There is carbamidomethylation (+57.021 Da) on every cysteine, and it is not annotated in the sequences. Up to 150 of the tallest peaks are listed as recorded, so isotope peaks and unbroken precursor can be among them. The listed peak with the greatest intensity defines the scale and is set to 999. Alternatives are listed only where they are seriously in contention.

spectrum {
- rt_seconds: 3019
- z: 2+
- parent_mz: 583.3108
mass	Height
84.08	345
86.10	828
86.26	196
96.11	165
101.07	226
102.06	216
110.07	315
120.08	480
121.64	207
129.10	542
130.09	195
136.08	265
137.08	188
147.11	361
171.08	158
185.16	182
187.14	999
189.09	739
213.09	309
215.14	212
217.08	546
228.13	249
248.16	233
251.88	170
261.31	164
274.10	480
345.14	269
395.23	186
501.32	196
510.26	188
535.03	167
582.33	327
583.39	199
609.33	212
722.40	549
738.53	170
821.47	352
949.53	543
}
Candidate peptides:
1) SEGAVIVDFTK [99%]
Mods: none; Error: +3.8 ppm; Explained intensity: 61%; Bond coverage: 9 of 10; Protein: arginine--tRNA ligase (ASPBRDRAFT_26772, A0A1L9UXA7); Protein positions: 356-366; Organism: Aspergillus brasiliensis
Peaks accounted for: 84.08 = Imm-K-NH3, 86.10 = Imm-L/I, 102.06 = Imm-E, 120.08 = Imm-F, 129.10 = y1-H2O, 130.09 = y1-NH3, 147.11 = y1, 189.09 = a2, 217.08 = b2, 228.13 = int. GAV, 248.16 = y2, 274.10 = b3, 345.14 = b4, 395.23 = y3, 510.26 = y4, 609.33 = y5, 722.40 = y6, 821.47 = y7, 949.53 = y9

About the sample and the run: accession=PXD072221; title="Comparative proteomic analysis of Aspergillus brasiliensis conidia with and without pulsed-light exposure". Derived from Aspergillus brasiliensis CBS 101740. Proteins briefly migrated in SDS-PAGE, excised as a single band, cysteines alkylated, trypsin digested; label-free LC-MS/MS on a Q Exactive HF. Proteolysis was carried out with trypsin. These spectra were measured on Q Exactive HF.